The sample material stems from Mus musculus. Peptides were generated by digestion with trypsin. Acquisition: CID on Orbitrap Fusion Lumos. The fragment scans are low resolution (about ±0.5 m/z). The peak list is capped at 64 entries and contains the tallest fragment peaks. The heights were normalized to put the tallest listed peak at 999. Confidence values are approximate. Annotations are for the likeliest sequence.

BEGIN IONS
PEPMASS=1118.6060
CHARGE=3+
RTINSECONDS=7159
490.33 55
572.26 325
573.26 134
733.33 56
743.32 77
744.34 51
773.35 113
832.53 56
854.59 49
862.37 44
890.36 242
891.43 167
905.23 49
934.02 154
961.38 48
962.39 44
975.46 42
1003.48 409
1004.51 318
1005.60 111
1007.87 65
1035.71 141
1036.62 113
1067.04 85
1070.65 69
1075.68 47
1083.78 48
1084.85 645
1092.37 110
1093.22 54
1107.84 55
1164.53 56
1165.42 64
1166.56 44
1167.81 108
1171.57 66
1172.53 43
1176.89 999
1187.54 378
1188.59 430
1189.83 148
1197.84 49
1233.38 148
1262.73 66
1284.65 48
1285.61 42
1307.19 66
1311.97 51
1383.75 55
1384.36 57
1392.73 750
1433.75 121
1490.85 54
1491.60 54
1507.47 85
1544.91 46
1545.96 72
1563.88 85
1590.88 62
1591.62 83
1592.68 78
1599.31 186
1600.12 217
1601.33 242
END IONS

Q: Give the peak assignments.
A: [(490.33, "y2 +NK[TMT6plex]"), (733.33, "y4 +NE"), (832.53, "y5 +V"), (961.38, "y6 +E"), (1187.54, "y8 +PE"), (1544.91, "y9 +K[TMT6plex]"), (854.59, "y10++ +Y"), (1035.71, "y14++"), (1092.37, "y15++ +L"), (572.26, "b3 +[TMT6plex]-LND"), (743.32, "b5 +GN"), (890.36, "b6 +F"), (1003.48, "b7 +I"), (1171.57, "b9 +PA"), (1284.65, "b10 +L"), (1545.96, "b13 +GFG"), (773.35, "b13++"), (862.37, "a6"), (975.46, "a7"), (1188.59, "b18-H2O++ or b18-NH3++"), (573.26, "b3 isotope"), (891.43, "b6 isotope"), (1004.51, "b7 isotope"), (1172.53, "b9 isotope"), (1285.61, "b10 isotope")]

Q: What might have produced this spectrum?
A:
* [TMT6plex]-LNDGNFIPALGFGTYK[TMT6plex]PEEVNENK[TMT6plex] | 99%

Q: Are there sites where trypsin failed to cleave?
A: No, none.

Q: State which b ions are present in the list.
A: b3, b5, b6, b7, b9, b10 and b13.

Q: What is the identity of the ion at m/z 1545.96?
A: The ion at m/z 1545.96 is b13, corresponding to the first 13 residues (LNDGNFIPALGFG), charge 1+.

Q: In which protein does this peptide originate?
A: Aldo-keto reductase family 1, member C19 (Akr1c19, G3X9Y6), residues 10 to 33.